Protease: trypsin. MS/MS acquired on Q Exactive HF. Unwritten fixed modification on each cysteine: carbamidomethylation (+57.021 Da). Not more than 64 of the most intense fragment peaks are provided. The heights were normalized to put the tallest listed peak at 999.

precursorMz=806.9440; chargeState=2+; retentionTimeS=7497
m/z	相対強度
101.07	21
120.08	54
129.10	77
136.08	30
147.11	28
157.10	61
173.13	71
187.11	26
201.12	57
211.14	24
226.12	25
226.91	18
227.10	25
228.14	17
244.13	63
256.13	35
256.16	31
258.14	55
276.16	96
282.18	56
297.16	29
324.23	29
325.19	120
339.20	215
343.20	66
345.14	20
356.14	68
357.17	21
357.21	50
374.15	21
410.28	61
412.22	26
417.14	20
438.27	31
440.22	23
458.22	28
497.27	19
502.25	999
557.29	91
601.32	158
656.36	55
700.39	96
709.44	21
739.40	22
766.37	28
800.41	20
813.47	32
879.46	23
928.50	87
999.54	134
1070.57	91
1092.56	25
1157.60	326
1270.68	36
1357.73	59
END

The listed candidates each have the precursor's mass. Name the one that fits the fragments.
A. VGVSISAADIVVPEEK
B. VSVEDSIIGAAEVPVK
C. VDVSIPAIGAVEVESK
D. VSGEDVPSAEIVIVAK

Best fit: A
Matching the b and y ions to the spectrum gives 16 for A, 2 for B, 1 for C and 3 for D.

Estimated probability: 0.99
Ion assignments:
y1: 147.11
y2: 276.16
y4: 502.25
y5: 601.32
y6: 700.39
y7: 813.47
y8: 928.50
y9: 999.54
y10: 1070.57
y11: 1157.60
y12: 1270.68
y13: 1357.73
b2: 157.10
b3: 256.16
b4: 343.20
b9: 800.41
y2-H2O: 258.14
b4-H2O: 325.19
b5-H2O: 438.27
a2: 129.10
internal SI-CO: 173.13
internal VS: 187.11
internal SI: 201.12
internal GVS-H2O: 226.12
internal PE: 227.10
internal GVS: 244.13
internal SAAD: 345.14
internal PEE: 356.14
internal GVSI: 357.21